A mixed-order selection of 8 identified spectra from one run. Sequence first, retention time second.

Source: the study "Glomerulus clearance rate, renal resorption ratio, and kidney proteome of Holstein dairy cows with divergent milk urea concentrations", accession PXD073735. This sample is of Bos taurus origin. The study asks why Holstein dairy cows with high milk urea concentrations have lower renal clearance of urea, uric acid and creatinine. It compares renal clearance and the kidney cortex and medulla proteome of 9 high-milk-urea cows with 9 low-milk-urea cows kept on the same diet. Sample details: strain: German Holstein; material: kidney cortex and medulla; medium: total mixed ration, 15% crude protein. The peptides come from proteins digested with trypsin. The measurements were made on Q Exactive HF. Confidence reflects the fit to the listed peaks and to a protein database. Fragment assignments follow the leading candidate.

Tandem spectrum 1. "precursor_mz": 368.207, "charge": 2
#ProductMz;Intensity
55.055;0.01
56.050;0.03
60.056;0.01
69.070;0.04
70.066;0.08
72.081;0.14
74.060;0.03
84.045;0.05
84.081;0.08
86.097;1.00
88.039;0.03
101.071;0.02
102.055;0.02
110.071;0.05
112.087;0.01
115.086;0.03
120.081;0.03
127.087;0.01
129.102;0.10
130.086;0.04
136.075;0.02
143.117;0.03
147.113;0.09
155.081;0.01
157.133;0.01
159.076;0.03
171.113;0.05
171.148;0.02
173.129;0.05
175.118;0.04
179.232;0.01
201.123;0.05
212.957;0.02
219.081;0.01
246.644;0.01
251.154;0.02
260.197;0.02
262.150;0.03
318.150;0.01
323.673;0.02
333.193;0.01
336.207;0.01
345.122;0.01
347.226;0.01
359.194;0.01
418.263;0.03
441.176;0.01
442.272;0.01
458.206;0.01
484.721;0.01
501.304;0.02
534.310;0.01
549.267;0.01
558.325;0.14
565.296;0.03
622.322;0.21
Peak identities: y1 +K (147.11) | y2 +I (260.20) | y3 +S (347.23) | y4 +A (418.26) | y5 +M[+15.9949] (565.30) | y6 +G (622.32) | b2 +IG (171.11) | b3 +M[+15.9949] (318.15) | y1-H2O (129.10) | y1-NH3 (130.09) | y4-NH3^2 (201.12) | y5-CH4SO (501.30) | y6-CH4SO (558.33) | b5-H2O (458.21) | a2 (143.12) | precursor-CH4SO^2 (336.21) | internal-AS (159.08) | internal-M[+15.9949]A (219.08) | Imm-K-NH3 (84.08) | Imm-L/I (86.10)
Sequence: IGM[+15.9949]ASIK (secure, 99%)
tR = 21.2 min

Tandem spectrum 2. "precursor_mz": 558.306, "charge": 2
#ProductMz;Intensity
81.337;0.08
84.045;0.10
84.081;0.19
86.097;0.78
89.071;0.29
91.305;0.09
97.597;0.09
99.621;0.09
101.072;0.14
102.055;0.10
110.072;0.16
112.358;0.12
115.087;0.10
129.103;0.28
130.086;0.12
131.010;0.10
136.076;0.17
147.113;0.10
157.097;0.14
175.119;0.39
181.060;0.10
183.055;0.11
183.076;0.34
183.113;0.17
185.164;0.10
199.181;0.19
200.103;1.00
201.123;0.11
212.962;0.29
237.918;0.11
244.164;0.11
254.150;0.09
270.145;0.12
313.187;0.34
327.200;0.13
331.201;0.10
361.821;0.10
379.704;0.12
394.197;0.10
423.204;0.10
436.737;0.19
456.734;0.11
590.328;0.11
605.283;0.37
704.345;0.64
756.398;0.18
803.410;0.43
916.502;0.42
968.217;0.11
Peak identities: y1 +R (175.12) | y4 +C[+71.0371]QQ (605.28) | y5 +V (704.35) | y6 +V (803.41) | y7 +L (916.50) | b2 +AQ (200.10) | b3 +L (313.19) | b2-NH3 (183.08) | Imm-Q-NH3 (84.05) | Imm-L/I (86.10) | Imm-Q (101.07)
Sequence: AQLVVC[+71.0371]QQR (secure, 99%)
tR = 32.1 min

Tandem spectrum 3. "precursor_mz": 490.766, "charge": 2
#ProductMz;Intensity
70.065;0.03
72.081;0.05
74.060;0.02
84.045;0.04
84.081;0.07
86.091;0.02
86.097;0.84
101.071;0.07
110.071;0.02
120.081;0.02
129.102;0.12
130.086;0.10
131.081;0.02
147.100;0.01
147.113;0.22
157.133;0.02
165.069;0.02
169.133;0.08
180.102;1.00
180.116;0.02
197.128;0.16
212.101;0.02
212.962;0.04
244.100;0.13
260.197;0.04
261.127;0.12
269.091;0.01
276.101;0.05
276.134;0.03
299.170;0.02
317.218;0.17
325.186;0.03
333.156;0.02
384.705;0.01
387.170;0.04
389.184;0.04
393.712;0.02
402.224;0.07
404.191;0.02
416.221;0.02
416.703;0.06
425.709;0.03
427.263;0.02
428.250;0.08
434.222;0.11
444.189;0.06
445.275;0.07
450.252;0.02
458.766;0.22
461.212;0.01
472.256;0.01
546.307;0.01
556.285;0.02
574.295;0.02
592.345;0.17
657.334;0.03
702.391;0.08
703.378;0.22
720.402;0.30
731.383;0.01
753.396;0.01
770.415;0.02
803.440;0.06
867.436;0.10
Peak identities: y1 +K (147.11) | y2 +L (260.20) | y3 +G (317.22) | y4 +Q (445.28) | y5 +F (592.35) | y6 +Q (720.40) | y7 +M[+15.9949] (867.44) | y7^2 (434.22) | b2 +LM[+15.9949] (261.13) | b3 +Q (389.18) | y1-H2O (129.10) | y1-NH3 (130.09) | y4-H2O (427.26) | y4-NH3 (428.25) | y6-NH3 (703.38) | y7-CH4SO (803.44) | y7-CH4SO^2 (402.22) | y7-NH3^2 (425.71) | b2-CH4SO (197.13) | b3-CH4SO (325.19) | b4-CH4SO (472.26) | b6-CH4SO (657.33) | b7-CH4SO (770.42) | precursor-CH4SO^2 (458.77) | internal-M[+15.9949]Q (276.10) | internal-QF (276.13) | internal-QGL (299.17) | internal-FQG (333.16) | internal-QFQ (404.19) | internal-QFQG (461.21) | Imm-Q-NH3 (84.05) | Imm-K-NH3 (84.08) | Imm-L/I (86.10) | Imm-Q (101.07) | Imm-F (120.08)
Sequence: LM[+15.9949]QFQGLK (secure, 99%)
tR = 42.4 min

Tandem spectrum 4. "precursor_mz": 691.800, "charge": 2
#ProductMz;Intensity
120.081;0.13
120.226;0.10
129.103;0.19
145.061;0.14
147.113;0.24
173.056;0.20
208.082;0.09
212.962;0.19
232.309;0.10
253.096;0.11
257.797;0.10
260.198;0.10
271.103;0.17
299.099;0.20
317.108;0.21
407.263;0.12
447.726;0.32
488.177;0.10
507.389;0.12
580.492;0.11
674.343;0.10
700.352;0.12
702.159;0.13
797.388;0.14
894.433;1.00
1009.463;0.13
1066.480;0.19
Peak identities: y1 +K (147.11) | y3 +LF (407.26) | y6 +C[+71.0371]TD (797.39) | y7 +P (894.43) | y7^2 (447.73) | y8 +D (1009.46) | y9 +G (1066.48) | b2 +GD (173.06) | b4 +GS (317.11) | y1-H2O (129.10) | b4-H2O (299.10) | a2 (145.06) | internal-DPC[+71.0371]T (488.18) | Imm-F (120.08)
Sequence: GDGSGDPC[+71.0371]TDLFK (secure, 99%)
tR = 52.0 min

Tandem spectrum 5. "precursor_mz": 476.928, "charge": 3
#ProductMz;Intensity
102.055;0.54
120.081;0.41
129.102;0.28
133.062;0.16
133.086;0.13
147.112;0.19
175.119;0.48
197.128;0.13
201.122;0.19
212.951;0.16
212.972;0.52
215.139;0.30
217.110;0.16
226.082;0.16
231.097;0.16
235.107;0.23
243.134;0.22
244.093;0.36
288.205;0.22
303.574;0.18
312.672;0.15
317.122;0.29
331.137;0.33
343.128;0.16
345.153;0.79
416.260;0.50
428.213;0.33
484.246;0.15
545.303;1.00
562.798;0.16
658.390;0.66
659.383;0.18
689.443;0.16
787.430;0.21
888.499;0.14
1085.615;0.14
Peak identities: y1 +R (175.12) | y2 +L (288.21) | y3 +Q (416.26) | y4 +E (545.30) | y5 +L (658.39) | y6 +E (787.43) | b2 +LE (243.13) | b4 +NA (428.21) | a2 (215.14) | Imm-E (102.06)
Sequence: LENALTELEQLR (secure, 99%)
tR = 82.7 min

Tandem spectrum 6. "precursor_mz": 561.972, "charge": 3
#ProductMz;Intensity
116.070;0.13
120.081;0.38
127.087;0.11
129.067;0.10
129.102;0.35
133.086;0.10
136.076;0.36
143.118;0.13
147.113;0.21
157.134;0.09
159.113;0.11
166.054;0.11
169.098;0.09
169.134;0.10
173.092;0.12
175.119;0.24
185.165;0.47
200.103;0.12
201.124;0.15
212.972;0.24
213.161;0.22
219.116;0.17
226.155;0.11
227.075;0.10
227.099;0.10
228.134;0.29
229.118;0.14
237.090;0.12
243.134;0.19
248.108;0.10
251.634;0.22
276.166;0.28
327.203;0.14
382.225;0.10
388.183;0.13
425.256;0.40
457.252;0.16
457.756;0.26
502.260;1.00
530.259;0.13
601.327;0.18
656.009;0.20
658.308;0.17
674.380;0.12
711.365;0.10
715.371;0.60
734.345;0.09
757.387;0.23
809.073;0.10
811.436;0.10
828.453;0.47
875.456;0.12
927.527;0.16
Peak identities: y1 +R (175.12) | y2 +T (276.17) | y4 +PE (502.26) | y4^2 (251.63) | y5 +V (601.33) | y6 +N (715.37) | y7 +L (828.45) | y8 +V (927.53) | b4 (388.18) | b6 +AA (530.26) | b7 +Q (658.31) | b8 +V (757.39) | y7-NH3 (811.44) | internal-QVV (327.20)
Sequence: STQAAAQVVLNVPETR (secure, 99%)
tR = 56.0 min

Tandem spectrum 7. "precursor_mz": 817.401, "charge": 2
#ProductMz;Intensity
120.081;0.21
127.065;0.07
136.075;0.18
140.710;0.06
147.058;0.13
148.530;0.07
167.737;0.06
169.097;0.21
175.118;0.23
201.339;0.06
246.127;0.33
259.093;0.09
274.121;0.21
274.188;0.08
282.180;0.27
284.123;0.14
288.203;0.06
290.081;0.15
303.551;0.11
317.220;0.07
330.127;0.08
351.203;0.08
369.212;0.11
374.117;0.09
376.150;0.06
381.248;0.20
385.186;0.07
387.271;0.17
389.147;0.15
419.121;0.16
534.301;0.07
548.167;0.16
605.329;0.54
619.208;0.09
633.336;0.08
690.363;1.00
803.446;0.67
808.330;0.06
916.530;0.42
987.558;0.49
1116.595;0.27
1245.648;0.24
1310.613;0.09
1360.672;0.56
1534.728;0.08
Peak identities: y1 +R (175.12) | y2 +V (274.19) | y3 +L (387.27) | y5 +MD (633.34) | y6 +G (690.36) | y7 +L (803.45) | y8 +L (916.53) | y9 +A (987.56) | y10 +E (1116.60) | y11 +E (1245.65) | y12 +D (1360.67) | y13 +C[+71.0371] (1534.73) | b2 +VC[+71.0371] (274.12) | b3 +D (389.15) | a2 (246.13) | internal-EE (259.09) | internal-C[+71.0371]D (290.08) | internal-EEA (330.13) | internal-DEE (374.12) | internal-C[+71.0371]DE (419.12) | internal-C[+71.0371]DEE (548.17)
Sequence: VC[+71.0371]DEEALLGMDLVR (secure, 99%)
tR = 80.1 min

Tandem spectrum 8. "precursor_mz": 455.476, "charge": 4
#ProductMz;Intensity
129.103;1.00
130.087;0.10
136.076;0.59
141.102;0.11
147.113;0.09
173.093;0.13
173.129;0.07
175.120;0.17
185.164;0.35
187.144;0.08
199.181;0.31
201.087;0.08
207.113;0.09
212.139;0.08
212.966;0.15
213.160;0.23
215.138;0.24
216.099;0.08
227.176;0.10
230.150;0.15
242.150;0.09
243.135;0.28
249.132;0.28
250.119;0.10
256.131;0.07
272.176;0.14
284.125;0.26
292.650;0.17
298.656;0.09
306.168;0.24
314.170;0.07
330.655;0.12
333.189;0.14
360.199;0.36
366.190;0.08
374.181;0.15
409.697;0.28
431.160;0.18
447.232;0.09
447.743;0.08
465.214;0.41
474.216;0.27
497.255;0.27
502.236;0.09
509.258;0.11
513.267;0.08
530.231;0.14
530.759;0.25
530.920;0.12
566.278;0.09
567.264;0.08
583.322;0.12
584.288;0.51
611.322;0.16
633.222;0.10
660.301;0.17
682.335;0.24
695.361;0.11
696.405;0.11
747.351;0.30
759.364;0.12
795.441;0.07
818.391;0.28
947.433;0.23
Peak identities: y1 +R (175.12) | y3 +GQ (360.20) | y4 +H (497.26) | y4^2 (249.13) | y5 +S (584.29) | y5^2 (292.65) | y6 +Y (747.35) | y6^2 (374.18) | y7 +A (818.39) | y7^2 (409.70) | y8 +E (947.43) | y8^2 (474.22) | y9^2 +I (530.76) | b2 +TK (230.15) | b5 +PAD (513.27) | b6 +M[+15.9949] (660.30) | b6^2 (330.66) | b7 +V (759.36) | y5-H2O (566.28) | y5-NH3 (567.26) | y8-H2O^2 (465.21) | b2-H2O (212.14) | internal-EA-CO (173.09) | internal-VI-CO (185.16) | internal-EA (201.09) | internal-VI (213.16) | internal-IE-CO (215.14) | internal-IE (243.14) | internal-PAD (284.13) | internal-IEA (314.17) | internal-PADM[+15.9949] (431.16) | internal-PADM[+15.9949]V (530.23) | Imm-Y (136.08)
Sequence: TKPADM[+15.9949]VIEAYSHGQR (secure, 99%)
tR = 44.5 min